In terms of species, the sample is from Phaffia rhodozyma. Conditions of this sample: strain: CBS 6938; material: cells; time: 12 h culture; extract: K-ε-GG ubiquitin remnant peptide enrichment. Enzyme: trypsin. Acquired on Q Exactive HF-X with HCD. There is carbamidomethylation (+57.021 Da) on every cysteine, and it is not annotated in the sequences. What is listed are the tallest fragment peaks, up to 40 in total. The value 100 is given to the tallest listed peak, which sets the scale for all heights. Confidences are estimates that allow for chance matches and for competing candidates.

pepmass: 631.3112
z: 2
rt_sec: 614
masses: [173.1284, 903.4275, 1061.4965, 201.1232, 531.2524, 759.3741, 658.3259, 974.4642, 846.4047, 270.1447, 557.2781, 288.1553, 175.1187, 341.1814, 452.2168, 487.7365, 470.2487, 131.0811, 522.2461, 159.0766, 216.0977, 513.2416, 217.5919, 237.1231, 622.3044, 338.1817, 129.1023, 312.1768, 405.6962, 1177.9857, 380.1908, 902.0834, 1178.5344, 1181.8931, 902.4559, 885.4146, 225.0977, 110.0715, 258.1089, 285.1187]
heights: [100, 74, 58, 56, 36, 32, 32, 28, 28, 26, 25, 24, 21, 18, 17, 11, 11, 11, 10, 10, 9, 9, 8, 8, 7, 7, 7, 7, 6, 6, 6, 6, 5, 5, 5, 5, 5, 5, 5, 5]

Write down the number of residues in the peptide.
Residues: 13.

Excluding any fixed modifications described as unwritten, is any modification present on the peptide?
None.

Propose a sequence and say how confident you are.
SLSAGSTTSSAHR, 0.99

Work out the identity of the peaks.
175.1187  y1
312.1768  y2
470.2487  y4
557.2781  y5
658.3259  y6
759.3741  y7
380.1908  y7 2+
846.4047  y8
903.4275  y9
452.2168  y9 2+
974.4642  y10
487.7365  y10 2+
1061.4965  y11
531.2524  y11 2+
201.1232  b2
288.1553  b3
885.4146  y9-H2O
522.2461  y11-H2O 2+
270.1447  b3-H2O
341.1814  b4-H2O
173.1284  a2
622.3044  precursor-H2O 2+
131.0811  SA-CO internal
159.0766  SA internal
216.0977  SAG internal
110.0715  Imm-H